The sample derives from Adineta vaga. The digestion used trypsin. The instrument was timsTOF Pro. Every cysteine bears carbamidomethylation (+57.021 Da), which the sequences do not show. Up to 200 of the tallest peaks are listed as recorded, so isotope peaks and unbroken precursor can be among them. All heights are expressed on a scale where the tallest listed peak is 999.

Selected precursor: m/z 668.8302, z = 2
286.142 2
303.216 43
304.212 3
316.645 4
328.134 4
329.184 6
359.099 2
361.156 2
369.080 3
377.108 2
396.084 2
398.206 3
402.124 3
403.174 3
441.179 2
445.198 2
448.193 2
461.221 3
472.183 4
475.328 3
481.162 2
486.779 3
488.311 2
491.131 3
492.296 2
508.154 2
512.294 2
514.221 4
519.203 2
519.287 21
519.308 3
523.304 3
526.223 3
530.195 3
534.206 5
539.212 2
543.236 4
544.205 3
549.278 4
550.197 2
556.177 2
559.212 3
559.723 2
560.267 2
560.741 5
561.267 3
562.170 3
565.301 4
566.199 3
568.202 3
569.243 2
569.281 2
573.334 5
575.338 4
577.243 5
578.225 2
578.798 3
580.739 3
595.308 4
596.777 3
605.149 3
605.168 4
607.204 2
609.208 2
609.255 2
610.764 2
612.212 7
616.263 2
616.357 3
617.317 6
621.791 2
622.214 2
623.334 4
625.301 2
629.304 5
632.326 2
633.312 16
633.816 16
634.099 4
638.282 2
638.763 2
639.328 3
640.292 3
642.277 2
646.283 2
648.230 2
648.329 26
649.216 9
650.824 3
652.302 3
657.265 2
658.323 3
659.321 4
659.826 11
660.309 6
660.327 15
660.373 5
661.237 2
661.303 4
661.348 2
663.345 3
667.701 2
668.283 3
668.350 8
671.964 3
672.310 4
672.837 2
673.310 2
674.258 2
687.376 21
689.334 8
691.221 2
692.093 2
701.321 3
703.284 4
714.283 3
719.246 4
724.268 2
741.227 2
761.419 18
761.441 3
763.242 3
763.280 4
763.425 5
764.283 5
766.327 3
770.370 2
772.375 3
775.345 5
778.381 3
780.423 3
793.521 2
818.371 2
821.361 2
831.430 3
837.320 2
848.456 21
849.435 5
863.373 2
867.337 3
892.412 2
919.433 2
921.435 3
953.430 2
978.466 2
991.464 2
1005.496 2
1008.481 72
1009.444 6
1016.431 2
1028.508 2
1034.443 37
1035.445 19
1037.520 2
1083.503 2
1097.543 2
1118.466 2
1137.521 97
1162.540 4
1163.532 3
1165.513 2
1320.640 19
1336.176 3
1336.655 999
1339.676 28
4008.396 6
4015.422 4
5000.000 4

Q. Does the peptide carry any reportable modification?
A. No, none to report.

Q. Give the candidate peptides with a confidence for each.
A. AKECSIETDKR, almost certain, 99%

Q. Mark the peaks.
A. 1336.655 is precursor, 1137.521 is y9, 1008.481 is y8, 303.216 is y2, 1034.443 is b9, 648.329 is y5, 519.287 is y4, 848.456 is y7, 1035.445 is b9 iso1, 761.419 is y6, 633.816 is y10^2+ iso1, 633.312 is y10^2+, 660.327 is precursor-NH3^2+, 659.826 is precursor-H2O^2+, 689.334 is b6, 329.184 is b3, 560.741 is y9-NH3^2+, 472.183 is b4-NH3, 672.310 is b6-NH3, 1162.540 is b10, 559.212 is b5-NH3, 831.430 is y7-NH3, 818.371 is b7, 673.310 is b6-NH3 iso1, 560.267 is y9-H2O^2+, 991.464 is y8-NH3, 361.156 is int CSI, 919.433 is b8, 1016.431 is b9-H2O

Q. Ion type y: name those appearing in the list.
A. y2, y4, y5, y6, y7, y8, y9 and y10.